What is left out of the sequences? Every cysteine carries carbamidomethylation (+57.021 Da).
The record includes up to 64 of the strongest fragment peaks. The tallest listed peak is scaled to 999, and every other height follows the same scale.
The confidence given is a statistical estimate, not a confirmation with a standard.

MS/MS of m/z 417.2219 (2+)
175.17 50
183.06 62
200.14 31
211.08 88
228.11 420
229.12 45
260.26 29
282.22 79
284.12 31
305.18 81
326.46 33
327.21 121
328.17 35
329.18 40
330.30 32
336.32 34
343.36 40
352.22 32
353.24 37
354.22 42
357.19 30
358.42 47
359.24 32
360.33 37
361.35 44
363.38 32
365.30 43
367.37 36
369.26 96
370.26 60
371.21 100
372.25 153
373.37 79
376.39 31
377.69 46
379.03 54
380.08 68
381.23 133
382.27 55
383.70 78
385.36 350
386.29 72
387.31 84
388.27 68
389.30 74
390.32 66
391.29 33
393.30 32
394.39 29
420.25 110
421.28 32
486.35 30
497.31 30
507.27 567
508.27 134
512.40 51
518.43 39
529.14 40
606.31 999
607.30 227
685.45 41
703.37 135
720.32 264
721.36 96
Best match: INVSDASK (firm)
Modified residues: none | Elemental formula: C34H60N10O14 | Calculated mass: 832.4290 Da | Precursor error: +0.2 ppm | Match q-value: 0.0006
Peaks accounted for: 200.14 [a2], 211.08 [b2-NH3], 228.11 [b2], 305.18 [y3], 327.21 [b3], 420.25 [y4], 421.28 [y4 isotope], 507.27 [y5], 508.27 [y5 isotope], 606.31 [y6], 607.30 [y6 isotope], 703.37 [y7-NH3], 720.32 [y7], 721.36 [y7 isotope]

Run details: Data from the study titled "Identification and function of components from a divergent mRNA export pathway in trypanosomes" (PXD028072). Sample from Trypanosoma cruzi Dm28c. The sample: strain: Dm28c; treatment: pull-down bait TcSub2. For digestion, trypsin was used. The peptides were measured on LTQ Orbitrap XL ETD. Fragment m/z values are accurate only to about 0.5.